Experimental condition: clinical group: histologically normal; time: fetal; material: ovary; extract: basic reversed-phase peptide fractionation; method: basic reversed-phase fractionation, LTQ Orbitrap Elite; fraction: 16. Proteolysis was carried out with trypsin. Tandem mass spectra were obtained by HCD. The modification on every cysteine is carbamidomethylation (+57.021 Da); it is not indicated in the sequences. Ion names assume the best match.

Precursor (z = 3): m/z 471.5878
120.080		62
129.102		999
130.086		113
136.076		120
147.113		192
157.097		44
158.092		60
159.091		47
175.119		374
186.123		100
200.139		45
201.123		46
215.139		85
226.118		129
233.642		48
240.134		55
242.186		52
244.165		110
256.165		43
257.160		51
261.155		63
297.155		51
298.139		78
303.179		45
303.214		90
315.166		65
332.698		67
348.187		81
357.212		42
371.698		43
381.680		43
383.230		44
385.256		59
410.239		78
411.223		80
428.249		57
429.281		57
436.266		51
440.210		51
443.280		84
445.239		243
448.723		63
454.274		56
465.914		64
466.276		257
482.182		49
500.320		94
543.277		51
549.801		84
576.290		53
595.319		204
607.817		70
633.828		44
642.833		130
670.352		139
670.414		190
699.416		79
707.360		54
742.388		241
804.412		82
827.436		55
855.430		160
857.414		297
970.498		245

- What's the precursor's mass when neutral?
  1411.742 Da, calculated as (m/z − 1.00728) × 3.

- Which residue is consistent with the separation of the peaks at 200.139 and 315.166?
  The spacing comes out at 115.027. That corresponds to aspartate (D), residue mass 115.027.

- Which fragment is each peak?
  175.119 = y1 +R, 303.214 = y2 +K, 466.276 = y3 +Y, 233.642 = y3++, 595.319 = y4 +E, 742.388 = y5 +F, 371.698 = y5++, 857.414 = y6 +D, 970.498 = y7 +L, 549.801 = y8++ +K, 642.833 = y10++ +AD, 200.139 = b2 +KA, 315.166 = b3 +D, 158.092 = y1-NH3, 633.828 = y10-H2O++, 297.155 = b3-H2O, 298.139 = b3-NH3, 465.914 = p-NH3+++, 357.212 = int. DKL, 428.249 = int. ADKL, 120.080 = imm. F, 136.076 = imm. Y

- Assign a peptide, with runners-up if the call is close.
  {"KADKLDFEYKR": "confident"}

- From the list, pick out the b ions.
  b2 and b3.